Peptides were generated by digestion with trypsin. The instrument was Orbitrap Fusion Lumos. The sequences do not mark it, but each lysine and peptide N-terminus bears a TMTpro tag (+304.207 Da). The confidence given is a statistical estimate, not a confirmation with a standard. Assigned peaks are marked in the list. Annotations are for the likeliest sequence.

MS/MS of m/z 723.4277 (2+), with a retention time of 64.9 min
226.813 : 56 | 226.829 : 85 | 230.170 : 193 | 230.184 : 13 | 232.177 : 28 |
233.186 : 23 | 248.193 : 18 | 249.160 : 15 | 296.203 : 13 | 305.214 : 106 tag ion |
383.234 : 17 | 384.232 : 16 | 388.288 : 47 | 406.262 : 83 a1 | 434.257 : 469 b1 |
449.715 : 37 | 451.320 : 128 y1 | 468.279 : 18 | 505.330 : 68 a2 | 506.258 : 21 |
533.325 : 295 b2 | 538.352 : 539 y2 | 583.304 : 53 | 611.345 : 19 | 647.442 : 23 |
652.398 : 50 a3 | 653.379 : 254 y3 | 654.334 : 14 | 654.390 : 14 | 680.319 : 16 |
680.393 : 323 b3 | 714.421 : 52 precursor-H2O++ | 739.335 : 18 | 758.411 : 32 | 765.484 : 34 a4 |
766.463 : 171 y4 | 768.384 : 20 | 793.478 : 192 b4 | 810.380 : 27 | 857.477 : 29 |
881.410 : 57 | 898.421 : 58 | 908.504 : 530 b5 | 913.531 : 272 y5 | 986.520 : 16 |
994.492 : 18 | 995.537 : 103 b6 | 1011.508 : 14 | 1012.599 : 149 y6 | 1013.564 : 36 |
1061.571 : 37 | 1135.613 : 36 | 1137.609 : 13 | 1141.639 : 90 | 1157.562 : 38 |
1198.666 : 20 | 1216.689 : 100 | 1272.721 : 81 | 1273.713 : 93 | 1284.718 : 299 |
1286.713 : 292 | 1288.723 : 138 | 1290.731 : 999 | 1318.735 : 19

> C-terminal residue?
Lysine, K.

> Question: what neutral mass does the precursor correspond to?
A neutral mass of 1444.841 Da follows from (m/z − 1.00728) × 2.

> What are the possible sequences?
EVFLDSK [0.99]

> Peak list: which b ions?
b1, b2, b3, b4, b5 and b6.

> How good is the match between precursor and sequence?
The error is -1.0 ppm, given a calculated m/z of 723.4284.